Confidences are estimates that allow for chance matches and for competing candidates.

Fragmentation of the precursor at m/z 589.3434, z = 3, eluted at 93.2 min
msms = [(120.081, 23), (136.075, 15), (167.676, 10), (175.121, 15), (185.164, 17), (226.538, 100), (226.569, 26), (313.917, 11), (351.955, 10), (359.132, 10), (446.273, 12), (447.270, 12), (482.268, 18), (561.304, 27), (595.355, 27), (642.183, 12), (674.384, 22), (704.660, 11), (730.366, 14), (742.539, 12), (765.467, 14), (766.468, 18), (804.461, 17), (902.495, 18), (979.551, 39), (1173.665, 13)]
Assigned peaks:
m/z 175.121: y1 +R
m/z 446.273: y4 +GTL
m/z 561.304: y5 +D
m/z 674.384: y6 +L
m/z 902.495: y8 +DI
m/z 482.268: b4
m/z 595.355: b5 +I
m/z 765.467: b7 +LG
m/z 979.551: b9 +VD
Proposed sequence: RDPIILGVDILDGTLR
Confidence: confident, 99%
Also possible: none
Mods: none
Chemical formula: C78H136N22O24
Cleavages seen: 9 of 15
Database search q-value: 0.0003

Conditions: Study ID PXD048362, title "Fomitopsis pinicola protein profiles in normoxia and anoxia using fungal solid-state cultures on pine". The biological material was derived from Fomitopsis pinicola. Protease for the digest: trypsin. Recorded on Orbitrap Exploris 480.